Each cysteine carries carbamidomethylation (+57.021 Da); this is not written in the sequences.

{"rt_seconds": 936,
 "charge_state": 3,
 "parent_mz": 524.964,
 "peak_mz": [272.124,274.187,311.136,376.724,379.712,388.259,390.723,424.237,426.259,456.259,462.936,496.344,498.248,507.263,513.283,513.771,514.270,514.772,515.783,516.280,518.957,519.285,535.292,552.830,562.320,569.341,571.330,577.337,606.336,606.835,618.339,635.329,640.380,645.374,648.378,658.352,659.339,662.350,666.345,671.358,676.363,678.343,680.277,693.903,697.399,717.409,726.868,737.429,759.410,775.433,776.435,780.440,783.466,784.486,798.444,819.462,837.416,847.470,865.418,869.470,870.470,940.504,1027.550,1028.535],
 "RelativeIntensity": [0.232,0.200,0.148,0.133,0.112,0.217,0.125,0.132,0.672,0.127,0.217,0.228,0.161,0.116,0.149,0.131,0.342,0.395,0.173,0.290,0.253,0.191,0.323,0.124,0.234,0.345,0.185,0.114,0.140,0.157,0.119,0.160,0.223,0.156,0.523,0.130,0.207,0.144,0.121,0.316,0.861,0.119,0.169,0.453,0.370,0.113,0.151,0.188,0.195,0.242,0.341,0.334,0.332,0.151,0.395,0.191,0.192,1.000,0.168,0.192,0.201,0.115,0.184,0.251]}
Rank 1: IRGLEAGTVNTNTVK - fairly confident, 90%
Modifications: none; Intensity explained: 26%; Bond coverage: 6 of 14; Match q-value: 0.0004; Protein match: Lipoprotein (MXAN_7039, Q1CWS1); Location: 116-130; Protein's organism: Myxococcus xanthus
Interpreted peaks:
* 390.723 = b8-H2O++
* 456.259 = internal-RGLE
* 518.957 = p-H2O+++
* 519.285 = p-NH3+++
* 562.320 = y5+
* 569.341 = b5+
* 640.380 = b6+
* 658.352 = y6-H2O+
* 659.339 = y6-NH3+
* 676.363 = y6+
* 697.399 = b7+
* 775.433 = y7+
* 780.440 = b8-H2O+
* 798.444 = b8+
Apparently also in the isolation window: AEAQLM(+15.99)LQK (2+), giving b3+ 272.124, y4+ 535.292, y5+ 648.378, y6+ 776.435, y7+ 847.470

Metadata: The biological source of the sample is Myxococcus xanthus DK 1622. Protein digestion was performed with trypsin. Setup: Orbitrap Exploris 480, HCD.